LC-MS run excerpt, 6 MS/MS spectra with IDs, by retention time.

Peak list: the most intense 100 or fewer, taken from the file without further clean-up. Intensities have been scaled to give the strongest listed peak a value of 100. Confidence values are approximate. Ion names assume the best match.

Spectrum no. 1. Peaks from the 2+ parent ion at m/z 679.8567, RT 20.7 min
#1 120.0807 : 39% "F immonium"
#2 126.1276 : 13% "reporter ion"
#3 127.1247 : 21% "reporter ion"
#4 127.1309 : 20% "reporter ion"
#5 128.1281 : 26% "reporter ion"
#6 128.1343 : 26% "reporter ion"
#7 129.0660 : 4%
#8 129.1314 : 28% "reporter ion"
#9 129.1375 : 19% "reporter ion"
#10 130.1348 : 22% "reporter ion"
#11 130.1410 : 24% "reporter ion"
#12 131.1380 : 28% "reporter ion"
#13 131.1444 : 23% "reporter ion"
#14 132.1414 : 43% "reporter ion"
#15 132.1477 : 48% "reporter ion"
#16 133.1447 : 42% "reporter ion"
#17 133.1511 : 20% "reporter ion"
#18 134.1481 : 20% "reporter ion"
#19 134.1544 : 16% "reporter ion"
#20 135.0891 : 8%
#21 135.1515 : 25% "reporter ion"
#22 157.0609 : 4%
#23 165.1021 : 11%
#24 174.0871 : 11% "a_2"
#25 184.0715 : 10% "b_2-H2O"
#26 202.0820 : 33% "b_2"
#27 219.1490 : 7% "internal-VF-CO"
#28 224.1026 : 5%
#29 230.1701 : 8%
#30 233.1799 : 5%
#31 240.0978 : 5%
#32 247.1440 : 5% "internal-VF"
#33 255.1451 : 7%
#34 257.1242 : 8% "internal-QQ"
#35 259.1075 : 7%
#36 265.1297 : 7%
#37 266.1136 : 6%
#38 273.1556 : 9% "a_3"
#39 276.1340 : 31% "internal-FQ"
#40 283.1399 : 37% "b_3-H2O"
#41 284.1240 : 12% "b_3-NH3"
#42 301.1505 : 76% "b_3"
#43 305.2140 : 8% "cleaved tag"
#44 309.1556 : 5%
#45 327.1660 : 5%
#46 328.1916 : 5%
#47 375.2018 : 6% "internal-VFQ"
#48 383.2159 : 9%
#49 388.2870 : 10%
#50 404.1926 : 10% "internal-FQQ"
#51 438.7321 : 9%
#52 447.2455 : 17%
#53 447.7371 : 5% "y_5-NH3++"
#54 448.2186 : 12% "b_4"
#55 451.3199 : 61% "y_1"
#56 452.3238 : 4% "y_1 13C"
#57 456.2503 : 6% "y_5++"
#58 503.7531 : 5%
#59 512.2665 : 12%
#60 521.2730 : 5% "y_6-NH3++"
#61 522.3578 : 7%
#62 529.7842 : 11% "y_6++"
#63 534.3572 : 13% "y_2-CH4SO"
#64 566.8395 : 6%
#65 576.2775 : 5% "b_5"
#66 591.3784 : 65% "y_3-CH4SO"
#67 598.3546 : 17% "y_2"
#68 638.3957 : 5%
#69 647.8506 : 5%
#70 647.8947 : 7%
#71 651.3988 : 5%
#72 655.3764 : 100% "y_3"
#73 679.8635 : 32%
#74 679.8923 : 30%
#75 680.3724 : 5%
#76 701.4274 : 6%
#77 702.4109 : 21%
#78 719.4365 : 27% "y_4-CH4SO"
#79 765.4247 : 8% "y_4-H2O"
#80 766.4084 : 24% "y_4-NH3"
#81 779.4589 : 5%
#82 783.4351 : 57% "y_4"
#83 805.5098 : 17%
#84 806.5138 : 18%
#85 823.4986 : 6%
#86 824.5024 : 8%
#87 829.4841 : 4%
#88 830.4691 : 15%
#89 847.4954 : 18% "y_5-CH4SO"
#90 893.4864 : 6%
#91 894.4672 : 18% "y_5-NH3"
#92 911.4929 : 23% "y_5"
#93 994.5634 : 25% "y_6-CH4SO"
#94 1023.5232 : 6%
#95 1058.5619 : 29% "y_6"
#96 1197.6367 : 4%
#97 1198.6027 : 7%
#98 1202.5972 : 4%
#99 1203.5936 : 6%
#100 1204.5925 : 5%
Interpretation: NSVFQQGM(ox)K(tmtpro)
How sure: very high, 99%
Lower-ranked matches: n/a

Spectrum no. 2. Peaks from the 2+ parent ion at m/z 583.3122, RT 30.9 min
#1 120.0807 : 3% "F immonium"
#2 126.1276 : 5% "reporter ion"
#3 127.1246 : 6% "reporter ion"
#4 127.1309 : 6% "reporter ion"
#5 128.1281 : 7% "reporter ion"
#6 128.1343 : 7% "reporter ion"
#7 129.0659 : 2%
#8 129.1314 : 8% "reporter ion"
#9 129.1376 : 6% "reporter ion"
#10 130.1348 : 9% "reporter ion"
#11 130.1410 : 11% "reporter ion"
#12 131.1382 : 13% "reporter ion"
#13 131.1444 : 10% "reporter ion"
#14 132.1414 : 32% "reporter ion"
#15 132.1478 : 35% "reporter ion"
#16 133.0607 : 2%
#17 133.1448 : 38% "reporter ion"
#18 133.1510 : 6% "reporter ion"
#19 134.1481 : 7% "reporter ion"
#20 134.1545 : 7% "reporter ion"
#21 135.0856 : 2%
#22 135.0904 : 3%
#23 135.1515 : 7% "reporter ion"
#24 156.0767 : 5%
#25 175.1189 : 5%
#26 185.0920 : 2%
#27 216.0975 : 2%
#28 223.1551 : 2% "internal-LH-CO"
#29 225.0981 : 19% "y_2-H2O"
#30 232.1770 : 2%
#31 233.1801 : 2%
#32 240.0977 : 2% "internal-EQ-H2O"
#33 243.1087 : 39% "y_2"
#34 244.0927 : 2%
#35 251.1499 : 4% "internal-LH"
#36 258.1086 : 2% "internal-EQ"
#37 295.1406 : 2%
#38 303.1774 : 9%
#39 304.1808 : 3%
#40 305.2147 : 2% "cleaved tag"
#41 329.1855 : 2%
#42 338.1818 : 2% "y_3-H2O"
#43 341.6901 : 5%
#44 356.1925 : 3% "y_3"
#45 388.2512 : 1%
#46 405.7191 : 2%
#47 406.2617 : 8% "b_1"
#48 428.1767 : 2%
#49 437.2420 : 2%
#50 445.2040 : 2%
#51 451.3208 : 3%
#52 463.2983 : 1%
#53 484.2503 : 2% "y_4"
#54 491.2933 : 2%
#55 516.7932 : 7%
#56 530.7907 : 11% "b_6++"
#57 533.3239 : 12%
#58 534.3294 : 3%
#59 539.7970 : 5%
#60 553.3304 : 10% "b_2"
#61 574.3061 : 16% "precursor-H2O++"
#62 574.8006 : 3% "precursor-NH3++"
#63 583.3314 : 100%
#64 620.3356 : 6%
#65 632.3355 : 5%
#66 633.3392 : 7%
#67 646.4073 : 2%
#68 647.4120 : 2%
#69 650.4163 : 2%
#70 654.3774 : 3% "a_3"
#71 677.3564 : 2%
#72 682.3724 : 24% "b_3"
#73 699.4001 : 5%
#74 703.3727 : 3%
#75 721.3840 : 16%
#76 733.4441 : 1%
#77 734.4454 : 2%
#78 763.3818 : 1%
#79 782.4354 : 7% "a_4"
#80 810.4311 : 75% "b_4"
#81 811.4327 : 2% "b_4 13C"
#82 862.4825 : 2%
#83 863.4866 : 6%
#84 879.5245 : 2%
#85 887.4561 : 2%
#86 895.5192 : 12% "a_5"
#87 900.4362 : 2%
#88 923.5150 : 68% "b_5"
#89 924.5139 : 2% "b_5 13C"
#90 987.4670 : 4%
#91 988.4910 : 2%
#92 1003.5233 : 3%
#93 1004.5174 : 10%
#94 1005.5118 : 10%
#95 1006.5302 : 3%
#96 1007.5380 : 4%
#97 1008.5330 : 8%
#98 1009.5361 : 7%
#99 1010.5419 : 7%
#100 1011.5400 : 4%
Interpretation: (tmtpro)-TFEQLHS
How sure: very high, 99%
Lower-ranked matches: n/a

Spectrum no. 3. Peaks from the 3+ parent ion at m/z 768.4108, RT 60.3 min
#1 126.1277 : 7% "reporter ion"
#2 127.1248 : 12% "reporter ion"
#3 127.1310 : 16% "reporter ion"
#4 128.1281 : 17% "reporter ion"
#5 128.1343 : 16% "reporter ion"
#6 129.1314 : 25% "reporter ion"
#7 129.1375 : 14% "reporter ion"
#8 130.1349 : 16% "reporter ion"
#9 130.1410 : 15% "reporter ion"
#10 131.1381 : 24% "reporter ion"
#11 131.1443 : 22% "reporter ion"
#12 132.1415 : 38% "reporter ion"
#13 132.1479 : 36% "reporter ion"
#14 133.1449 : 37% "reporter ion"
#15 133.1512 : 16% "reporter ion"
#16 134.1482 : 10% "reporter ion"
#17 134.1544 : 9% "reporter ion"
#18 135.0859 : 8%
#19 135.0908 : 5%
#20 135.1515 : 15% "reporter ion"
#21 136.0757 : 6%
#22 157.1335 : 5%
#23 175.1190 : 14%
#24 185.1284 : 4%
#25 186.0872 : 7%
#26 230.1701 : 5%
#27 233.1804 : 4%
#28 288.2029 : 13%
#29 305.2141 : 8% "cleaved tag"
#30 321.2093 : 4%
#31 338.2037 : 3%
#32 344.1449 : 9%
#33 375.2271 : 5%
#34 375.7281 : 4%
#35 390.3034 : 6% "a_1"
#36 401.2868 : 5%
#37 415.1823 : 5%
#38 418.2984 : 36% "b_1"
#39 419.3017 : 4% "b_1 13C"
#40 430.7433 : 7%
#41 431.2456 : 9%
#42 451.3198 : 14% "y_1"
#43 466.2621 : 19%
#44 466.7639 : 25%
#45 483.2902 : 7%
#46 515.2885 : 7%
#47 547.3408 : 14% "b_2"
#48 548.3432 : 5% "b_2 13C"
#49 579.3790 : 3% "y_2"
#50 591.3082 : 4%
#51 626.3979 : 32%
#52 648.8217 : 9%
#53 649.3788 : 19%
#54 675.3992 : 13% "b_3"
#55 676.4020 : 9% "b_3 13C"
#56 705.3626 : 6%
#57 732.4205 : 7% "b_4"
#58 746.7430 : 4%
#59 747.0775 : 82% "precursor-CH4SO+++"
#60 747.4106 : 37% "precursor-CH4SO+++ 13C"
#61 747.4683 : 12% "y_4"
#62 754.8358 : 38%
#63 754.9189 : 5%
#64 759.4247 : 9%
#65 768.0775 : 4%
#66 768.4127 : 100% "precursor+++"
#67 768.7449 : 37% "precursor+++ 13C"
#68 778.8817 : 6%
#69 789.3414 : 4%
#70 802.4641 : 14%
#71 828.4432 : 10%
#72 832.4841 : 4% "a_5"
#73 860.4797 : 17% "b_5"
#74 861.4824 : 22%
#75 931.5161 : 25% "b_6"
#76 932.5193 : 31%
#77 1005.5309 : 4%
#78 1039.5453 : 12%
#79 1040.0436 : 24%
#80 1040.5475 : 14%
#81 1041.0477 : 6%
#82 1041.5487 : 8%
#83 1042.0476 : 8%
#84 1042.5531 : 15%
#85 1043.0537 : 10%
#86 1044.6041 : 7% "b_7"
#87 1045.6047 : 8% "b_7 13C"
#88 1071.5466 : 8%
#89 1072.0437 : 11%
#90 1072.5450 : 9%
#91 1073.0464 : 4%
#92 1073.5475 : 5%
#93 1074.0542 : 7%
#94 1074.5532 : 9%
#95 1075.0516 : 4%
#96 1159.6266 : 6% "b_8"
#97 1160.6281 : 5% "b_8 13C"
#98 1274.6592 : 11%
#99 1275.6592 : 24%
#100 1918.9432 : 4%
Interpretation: (tmtpro)-LEQGQAIDDLM(ox)PAQK(tmtpro) with a sodium ion in place of a proton (+21.982 Da) (unlocalised)
How sure: high, 90%
Lower-ranked matches: n/a

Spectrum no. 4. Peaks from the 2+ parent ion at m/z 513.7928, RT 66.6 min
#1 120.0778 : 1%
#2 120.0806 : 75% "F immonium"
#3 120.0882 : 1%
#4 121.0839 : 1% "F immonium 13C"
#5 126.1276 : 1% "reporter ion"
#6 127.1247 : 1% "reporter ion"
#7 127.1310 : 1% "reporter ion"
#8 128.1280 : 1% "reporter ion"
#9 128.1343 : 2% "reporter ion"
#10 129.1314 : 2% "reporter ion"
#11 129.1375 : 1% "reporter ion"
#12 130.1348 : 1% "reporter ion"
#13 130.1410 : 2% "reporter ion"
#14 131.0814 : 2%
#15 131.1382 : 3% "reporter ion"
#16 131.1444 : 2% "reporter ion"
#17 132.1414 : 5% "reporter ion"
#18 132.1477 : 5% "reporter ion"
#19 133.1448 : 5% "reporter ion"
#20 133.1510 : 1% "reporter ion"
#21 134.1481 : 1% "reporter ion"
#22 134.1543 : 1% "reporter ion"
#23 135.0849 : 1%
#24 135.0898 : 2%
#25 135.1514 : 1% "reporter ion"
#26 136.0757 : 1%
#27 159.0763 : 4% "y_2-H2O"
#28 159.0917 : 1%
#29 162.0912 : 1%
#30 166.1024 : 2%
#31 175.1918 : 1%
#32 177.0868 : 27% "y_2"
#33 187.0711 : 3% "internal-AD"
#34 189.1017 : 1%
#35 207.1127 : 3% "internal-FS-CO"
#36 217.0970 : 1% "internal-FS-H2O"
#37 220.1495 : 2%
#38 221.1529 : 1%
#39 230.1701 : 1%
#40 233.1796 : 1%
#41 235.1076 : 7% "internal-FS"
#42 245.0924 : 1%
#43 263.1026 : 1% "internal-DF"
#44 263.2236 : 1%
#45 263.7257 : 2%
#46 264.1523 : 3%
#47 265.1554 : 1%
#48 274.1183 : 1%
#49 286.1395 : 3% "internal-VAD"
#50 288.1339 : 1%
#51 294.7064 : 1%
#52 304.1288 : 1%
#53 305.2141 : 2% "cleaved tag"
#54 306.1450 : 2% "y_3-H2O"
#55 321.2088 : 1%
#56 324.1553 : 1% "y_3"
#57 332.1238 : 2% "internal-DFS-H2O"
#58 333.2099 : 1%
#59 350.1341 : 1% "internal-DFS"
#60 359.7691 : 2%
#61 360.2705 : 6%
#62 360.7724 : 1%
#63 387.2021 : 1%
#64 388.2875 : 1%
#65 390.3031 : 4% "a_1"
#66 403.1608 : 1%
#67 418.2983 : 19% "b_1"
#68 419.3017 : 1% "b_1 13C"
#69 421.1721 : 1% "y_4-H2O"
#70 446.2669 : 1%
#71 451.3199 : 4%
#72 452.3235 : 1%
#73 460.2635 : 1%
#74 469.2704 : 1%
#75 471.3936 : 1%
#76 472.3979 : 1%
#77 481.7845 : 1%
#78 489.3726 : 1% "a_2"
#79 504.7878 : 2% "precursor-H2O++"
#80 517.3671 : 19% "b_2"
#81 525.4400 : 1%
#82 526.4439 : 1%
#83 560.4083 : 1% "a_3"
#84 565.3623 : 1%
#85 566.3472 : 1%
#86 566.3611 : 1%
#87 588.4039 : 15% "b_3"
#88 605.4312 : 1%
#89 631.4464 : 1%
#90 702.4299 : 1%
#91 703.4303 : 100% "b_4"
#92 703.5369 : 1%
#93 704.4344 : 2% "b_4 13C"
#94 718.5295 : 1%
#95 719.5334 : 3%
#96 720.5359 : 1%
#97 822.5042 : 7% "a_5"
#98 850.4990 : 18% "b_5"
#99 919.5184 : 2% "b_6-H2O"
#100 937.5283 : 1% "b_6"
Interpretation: (tmtpro)-IVADFSA
How sure: high, 95%
Lower-ranked matches: n/a

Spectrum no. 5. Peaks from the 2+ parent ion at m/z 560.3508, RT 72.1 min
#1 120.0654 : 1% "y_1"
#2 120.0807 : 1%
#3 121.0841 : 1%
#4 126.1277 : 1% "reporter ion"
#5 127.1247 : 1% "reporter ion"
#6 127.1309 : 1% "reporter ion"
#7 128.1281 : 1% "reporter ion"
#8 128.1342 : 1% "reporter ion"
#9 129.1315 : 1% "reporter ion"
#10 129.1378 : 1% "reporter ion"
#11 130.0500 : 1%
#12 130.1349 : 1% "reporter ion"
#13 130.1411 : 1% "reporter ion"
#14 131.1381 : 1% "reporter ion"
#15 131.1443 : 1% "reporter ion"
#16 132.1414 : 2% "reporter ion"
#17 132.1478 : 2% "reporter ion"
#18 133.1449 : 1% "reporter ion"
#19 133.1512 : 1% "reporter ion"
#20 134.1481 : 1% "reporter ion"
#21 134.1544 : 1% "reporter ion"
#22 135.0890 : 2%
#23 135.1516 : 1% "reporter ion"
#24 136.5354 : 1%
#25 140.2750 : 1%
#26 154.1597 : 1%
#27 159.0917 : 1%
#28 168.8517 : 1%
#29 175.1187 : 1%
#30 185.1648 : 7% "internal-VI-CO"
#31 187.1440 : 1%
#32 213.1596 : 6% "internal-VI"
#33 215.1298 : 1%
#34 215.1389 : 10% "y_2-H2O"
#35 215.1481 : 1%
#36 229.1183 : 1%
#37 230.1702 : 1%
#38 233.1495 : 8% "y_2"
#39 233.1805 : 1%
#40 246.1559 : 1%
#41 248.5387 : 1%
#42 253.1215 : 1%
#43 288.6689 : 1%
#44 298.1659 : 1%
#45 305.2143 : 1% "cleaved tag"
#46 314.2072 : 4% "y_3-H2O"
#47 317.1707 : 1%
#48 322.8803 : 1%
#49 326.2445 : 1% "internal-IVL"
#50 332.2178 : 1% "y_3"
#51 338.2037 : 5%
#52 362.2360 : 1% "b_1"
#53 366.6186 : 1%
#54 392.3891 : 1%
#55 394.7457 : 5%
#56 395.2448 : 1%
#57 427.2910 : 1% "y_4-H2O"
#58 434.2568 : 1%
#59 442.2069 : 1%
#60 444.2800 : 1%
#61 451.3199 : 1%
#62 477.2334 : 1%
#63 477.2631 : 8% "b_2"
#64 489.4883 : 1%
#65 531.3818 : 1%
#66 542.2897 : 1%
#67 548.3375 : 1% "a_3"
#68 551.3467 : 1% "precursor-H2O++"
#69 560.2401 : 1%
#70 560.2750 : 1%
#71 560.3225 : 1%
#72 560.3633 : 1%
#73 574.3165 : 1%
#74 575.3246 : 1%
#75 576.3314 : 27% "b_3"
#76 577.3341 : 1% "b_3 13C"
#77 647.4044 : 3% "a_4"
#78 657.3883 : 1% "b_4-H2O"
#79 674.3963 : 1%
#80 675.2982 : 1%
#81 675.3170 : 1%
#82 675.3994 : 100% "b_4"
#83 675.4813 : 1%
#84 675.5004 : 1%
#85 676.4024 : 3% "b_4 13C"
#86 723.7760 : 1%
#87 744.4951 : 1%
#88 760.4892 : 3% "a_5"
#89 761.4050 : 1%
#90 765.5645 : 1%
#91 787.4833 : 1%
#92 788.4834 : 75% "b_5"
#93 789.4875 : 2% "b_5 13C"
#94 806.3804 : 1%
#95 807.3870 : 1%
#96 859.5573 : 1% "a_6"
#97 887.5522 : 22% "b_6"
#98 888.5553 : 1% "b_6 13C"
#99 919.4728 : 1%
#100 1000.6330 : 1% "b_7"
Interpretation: (tmtpro)-GDVVIVLT
How sure: very high, 99%
Lower-ranked matches: n/a

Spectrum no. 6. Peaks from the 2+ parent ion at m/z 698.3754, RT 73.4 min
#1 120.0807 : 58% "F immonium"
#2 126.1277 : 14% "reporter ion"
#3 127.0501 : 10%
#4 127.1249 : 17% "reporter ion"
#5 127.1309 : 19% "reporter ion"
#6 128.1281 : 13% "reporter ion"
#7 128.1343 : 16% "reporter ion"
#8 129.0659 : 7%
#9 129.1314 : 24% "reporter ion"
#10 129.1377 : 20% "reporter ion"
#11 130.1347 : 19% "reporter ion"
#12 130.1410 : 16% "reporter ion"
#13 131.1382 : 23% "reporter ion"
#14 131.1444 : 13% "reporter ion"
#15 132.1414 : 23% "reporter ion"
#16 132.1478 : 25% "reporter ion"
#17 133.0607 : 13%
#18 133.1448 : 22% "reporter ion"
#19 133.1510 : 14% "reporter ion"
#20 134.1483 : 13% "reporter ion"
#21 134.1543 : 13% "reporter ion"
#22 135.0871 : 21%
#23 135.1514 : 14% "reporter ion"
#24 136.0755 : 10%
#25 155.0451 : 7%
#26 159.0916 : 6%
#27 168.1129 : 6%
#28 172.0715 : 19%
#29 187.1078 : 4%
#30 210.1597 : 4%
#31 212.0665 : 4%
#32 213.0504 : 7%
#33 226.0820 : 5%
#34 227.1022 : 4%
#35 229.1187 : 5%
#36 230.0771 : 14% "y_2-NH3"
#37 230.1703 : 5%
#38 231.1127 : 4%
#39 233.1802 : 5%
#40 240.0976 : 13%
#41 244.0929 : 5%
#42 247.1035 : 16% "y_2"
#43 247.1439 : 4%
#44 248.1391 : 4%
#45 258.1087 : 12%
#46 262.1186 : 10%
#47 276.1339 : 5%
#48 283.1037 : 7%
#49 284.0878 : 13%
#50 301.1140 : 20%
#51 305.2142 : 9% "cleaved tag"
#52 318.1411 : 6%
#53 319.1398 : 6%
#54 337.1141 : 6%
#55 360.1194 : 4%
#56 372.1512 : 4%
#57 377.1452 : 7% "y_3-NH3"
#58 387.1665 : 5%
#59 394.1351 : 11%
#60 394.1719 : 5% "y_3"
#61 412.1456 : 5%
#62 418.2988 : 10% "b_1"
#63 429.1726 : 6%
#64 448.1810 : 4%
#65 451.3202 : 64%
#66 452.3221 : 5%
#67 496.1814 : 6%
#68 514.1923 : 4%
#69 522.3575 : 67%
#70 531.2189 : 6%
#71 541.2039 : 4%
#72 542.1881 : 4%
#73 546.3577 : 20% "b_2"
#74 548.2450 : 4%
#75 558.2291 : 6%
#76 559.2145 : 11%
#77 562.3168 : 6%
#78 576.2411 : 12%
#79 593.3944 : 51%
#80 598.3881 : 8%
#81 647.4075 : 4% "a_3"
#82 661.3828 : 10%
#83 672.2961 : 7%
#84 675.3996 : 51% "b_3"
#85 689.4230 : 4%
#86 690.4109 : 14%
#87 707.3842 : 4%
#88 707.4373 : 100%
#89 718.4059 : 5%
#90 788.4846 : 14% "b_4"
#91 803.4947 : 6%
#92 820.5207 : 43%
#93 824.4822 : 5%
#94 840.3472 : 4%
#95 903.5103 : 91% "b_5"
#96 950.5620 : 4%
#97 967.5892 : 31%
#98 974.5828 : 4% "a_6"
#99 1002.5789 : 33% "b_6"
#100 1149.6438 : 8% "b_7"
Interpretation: (tmtpro)-LQEIDVFNN
How sure: very high, 99%
Lower-ranked matches: n/a

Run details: The origin of the sample is Mus musculus. Peptides were generated by digestion with trypsin. MS/MS fragmentation: HCD.